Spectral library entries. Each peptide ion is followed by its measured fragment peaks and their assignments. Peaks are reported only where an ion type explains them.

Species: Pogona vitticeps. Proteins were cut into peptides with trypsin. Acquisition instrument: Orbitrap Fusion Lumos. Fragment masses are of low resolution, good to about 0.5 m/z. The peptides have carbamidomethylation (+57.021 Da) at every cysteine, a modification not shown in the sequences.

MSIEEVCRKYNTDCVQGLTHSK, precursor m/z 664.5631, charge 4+
191.1 <11> (a2)
219.1 <12> (b2)
234.2 <9> (y2)
371.3 <14> (y3)
472.3 <17> (y4)
585.4 <12> (y5)
596.5 <12> (b14(3+))
642.5 <79> (y6)
649.0 <12> (b10(2+))
706.1 <13> (b11(2+))
732.6 <24> (y18(3+))
752.4 <14> (y7-H2O)
770.4 <59> (y7)
775.7 <47> (y19(3+))
842.3 <100> (y21(3+))
869.4 <19> (y8)
885.0 <14> (b14-H2O(2+))
894.1 <47> (b14(2+))
934.5 <12> (b15-H2O(2+))
1029.6 <13> (y9)
1098.3 <18> (y18(2+))
1162.8 <21> (y19(2+))
Conf.: confident, 99%

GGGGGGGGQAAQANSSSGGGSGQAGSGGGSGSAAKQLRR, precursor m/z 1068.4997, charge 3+
382.1 <5> (b7-H2O)
439.2 <4> (b8-H2O)
567.3 <6> (b9-H2O)
585.3 <4> (b9)
594.5 <4> (y12(2+))
623.0 <8> (y13(2+))
638.3 <7> (b10-H2O)
656.4 <7> (b10)
666.5 <6> (y14(2+))
695.0 <14> (y15(2+))
709.3 <6> (b11-H2O)
727.4 <7> (b11)
730.7 <12> (y16(2+))
823.1 <10> (y18(2+))
837.4 <3> (b12-H2O)
855.4 <6> (b12)
866.7 <6> (y19(2+))
895.1 <6> (y20(2+))
923.7 <6> (y21(2+))
926.5 <3> (b13)
995.7 <17> (y23(2+))
1011.8 <10> (y36(3+))
1030.7 <17> (y37(3+) or y24-NH3(2+))
1039.3 <23> (y24(2+))
1062.5 <62> (p-H2O(3+))
1082.7 <33> (y25(2+))
1130.8 <8> (y11 or y26-H2O(2+))
1139.8 <48> (y26(2+))
1175.3 <79> (y27(2+))
1230.4 <26> (y28-H2O(2+) or y28-NH3(2+))
1239.3 <87> (y28(2+))
1265.7 <13> (y29-H2O(2+))
1274.8 <100> (y29(2+))
1310.4 <84> (y30(2+))
1365.4 <9> (y31-H2O(2+))
1374.4 <20> (y31(2+))
1403.0 <25> (y32(2+))
1431.4 <21> (y33(2+))
1459.9 <13> (y16 or y34(2+))
1488.5 <9> (y35(2+))
1515.4 <5> (b38(2+))
Conf.: confident, 99%